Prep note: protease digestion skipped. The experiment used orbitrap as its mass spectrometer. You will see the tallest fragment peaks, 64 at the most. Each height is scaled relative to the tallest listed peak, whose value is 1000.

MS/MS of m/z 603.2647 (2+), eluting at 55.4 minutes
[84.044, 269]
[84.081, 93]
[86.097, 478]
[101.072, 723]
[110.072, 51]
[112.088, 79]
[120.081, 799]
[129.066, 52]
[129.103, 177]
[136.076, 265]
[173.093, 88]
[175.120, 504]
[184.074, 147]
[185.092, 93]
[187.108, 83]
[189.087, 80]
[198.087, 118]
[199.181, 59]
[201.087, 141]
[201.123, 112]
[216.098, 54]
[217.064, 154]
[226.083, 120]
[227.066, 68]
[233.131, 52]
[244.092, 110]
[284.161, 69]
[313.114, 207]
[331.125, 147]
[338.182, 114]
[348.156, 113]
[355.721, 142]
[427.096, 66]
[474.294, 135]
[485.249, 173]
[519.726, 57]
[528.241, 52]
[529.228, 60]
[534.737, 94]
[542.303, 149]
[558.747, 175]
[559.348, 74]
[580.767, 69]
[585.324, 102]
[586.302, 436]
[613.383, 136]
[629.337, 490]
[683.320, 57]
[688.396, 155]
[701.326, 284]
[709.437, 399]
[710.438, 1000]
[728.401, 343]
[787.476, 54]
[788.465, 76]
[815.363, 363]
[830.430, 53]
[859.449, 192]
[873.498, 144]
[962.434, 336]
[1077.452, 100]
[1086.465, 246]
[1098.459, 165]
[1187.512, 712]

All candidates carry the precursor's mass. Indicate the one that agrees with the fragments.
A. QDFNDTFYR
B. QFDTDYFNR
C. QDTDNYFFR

Candidate A, QDFNDTFYR.

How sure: 99%
Fragment assignments: {"imm F": 120.081, "a1": 101.072, "y1": 175.120, "y4": 586.302, "y6": 815.363, "y7": 962.434, "y5": 701.326, "imm Q-NH3": 84.044, "imm Y": 136.076, "int NDT-H2O": 313.114, "y3": 485.249, "int NDT": 331.125, "b2-H2O": 226.083, "y2": 338.182, "b2": 244.092, "y8": 1077.452, "imm R-NH3": 112.088, "b2-NH3": 227.066, "y5-H2O": 683.320, "a2": 216.098}
Further peaks fit a co-eluting peptide: EAFMVSPAQAR, charge 2, m/z 603.80; its peaks: b2 201.087, b3 348.156, y5 542.303, y6 629.337, y7 728.401, y8 859.449